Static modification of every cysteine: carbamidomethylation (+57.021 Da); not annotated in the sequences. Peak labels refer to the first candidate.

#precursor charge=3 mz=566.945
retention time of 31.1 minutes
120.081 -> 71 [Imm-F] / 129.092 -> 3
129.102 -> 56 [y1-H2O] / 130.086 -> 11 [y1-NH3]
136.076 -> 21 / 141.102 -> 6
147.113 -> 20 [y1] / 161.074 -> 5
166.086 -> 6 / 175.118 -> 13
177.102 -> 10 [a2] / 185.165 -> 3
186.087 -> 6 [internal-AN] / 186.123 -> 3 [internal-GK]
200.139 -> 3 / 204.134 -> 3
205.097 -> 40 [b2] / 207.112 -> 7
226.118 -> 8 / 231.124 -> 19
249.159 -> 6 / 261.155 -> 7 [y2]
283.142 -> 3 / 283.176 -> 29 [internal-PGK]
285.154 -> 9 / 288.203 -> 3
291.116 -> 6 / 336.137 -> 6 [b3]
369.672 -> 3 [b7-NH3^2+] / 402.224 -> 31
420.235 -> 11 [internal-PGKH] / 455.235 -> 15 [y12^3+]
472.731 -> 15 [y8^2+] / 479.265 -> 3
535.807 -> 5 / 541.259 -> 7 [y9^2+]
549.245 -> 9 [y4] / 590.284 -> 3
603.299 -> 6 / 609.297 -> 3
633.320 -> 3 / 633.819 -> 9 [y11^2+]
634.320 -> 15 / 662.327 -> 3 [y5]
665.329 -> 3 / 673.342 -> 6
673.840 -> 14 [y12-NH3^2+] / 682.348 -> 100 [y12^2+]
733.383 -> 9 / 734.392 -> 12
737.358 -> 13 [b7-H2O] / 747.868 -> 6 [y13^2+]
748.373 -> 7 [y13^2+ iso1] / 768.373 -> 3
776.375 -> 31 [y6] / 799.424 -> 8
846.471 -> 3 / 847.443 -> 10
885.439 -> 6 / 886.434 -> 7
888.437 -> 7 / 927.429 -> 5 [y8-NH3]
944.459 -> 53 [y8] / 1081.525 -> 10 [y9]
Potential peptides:
  FGMPGKHPANLCQNK (0.99)
Mods: only the fixed ones
Chemical formula: C73H115N23O20S2
Theoretical neutral mass: 1697.8130 Da
Order taken from the database: F1-G2, G5-K6, P8-A9, C12-Q13

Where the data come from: The proteins had been digested by trypsin.